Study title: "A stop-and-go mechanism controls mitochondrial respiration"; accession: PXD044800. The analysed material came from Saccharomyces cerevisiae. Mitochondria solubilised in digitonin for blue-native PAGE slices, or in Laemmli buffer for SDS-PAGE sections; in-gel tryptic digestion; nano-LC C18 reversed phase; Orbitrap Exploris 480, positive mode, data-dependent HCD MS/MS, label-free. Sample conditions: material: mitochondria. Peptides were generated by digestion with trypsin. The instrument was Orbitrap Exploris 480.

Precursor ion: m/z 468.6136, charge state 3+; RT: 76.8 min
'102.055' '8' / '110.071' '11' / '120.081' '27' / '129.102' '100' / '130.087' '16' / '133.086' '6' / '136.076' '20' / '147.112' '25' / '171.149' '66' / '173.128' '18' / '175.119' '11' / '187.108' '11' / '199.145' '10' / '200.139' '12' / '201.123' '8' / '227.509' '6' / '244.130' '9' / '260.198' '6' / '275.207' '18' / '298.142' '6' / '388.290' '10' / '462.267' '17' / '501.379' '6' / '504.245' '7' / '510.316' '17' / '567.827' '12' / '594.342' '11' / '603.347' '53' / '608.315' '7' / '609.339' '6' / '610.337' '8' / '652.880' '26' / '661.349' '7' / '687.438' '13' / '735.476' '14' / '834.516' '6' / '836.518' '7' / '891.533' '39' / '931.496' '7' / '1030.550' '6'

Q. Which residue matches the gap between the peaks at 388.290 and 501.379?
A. Subtraction gives 113.089, which matches the residue mass of leucine or isoleucine (L/I) (113.084).

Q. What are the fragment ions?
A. 147.112 y1 | 275.207 y2 | 388.290 y3 | 501.379 y4 | 687.438 y6 | 834.516 y7 | 891.533 y8 | 510.316 y9++ | 567.827 y10++ | 603.347 y11++ | 652.880 y12++ | 199.145 b2 | 129.102 y1-H2O | 130.087 y1-NH3 | 594.342 y11-H2O++ | 171.149 a2 | 244.130 int(DK) | 102.055 immonium E | 120.081 immonium F

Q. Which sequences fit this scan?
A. VVADKGFGEILKK
Reliability: secure, 99%

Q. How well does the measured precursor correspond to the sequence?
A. Using the theoretical m/z of 468.6134, one obtains an error of +0.4 ppm.

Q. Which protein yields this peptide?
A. Large ribosomal subunit protein uL13m (MRPL23, Q12487), residues 95 to 107.

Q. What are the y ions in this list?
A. y1, y2, y3, y4, y6, y7, y8, y9, y10, y11 and y12.